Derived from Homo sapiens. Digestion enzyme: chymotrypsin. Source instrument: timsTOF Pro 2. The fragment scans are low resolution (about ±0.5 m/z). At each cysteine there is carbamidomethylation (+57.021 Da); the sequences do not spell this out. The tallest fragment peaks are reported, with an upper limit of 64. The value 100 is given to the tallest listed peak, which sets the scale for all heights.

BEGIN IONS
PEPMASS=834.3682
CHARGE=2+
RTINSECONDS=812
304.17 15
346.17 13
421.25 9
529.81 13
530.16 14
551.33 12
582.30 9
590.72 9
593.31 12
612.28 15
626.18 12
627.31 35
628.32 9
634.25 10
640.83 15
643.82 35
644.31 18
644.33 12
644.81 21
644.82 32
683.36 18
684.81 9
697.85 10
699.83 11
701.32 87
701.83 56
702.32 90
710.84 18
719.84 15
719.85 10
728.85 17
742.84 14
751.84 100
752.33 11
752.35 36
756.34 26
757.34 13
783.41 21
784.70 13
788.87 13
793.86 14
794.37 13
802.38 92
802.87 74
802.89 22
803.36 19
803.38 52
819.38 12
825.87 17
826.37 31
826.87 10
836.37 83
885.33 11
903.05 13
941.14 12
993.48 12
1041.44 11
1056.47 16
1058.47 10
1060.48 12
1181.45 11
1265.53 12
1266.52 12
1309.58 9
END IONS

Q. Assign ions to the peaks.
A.
304.17,b3+
612.28,y5+
627.31,b6+
628.32,b6+ isotope
643.82,b12++
701.32,b13++
751.84,b14++
756.34,y13++
783.41,b7+
885.33,y8+
1041.44,y9+
1056.47,b10+
1265.53,y11+

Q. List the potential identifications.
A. GVM(ox)VSHRSGETEDTF, 0.99

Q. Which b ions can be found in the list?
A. b3, b6, b7, b10, b12, b13 and b14.